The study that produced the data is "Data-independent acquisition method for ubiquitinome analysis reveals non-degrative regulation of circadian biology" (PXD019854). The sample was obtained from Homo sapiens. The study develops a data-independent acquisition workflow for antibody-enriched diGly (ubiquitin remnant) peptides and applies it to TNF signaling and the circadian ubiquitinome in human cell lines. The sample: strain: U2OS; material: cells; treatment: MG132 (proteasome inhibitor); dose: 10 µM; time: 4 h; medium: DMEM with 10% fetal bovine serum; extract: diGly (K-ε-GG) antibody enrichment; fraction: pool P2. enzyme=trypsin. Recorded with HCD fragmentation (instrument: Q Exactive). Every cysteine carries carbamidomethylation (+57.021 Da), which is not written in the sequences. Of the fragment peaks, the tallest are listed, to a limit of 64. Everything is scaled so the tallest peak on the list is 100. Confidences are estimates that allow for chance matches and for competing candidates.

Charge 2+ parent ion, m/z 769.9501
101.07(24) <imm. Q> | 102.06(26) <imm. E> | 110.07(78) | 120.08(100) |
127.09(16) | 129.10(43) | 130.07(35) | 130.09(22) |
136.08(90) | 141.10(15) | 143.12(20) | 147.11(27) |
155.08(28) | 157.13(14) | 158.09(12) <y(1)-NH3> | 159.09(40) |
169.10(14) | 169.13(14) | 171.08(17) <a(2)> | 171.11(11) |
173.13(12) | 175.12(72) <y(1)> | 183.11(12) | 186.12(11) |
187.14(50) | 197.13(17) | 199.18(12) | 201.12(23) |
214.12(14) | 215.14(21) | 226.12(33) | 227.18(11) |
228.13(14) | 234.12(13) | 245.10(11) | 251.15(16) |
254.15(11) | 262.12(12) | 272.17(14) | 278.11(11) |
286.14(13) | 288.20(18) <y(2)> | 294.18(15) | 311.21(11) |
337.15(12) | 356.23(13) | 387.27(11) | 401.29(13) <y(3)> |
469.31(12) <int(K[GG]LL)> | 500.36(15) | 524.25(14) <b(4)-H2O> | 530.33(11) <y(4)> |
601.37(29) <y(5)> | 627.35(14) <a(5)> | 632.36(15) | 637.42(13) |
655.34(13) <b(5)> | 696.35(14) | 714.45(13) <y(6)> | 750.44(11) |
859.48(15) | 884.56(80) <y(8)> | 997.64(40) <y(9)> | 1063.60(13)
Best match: [Gln->pyro-Glu]-QSTK[GG]LLGLAELLR [0.99]
Modified residues: cyclisation to pyroglutamate on the N-terminus and a diglycine remnant of ubiquitin on K4
Chemical formula: C68H119N19O21
Explained intensity: 28%
Protein match: NBAS subunit of NRZ tethering complex (NBAS, A2RRP1)
Position in protein: 1258-1270
Species: Homo sapiens
Neutral mass: 1537.886 Da
Order not shown by the fragments: Q1-K4, L6-G7